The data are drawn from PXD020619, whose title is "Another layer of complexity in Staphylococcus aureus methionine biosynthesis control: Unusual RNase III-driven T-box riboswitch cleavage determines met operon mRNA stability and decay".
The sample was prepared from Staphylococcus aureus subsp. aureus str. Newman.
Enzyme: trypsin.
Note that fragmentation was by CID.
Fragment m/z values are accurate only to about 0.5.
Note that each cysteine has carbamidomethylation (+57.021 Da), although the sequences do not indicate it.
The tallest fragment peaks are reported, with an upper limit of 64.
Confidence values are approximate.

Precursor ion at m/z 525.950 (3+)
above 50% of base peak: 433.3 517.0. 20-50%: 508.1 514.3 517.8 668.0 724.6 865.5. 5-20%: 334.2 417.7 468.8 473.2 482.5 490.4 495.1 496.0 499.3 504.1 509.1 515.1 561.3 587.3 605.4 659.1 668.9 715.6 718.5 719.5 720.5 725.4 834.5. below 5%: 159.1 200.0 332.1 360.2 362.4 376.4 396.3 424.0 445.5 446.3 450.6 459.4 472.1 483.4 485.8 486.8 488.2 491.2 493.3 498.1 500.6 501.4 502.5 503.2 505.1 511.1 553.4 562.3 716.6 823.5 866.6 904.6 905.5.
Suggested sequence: KLTEDVNSKDTAVR (50%); alternatively KITEDVNSKDTAVR (50%)
The sequence fits with Ile and with Leu.
Observed mass: 1574.828 Da
Peak identities for the first candidate: y4 (446.3), y9²⁺ (495.1), b9²⁺ (508.1), y5 (561.3), y5 isotope (562.3), b5 (587.3), y12²⁺ (668.0), y13²⁺ (724.6)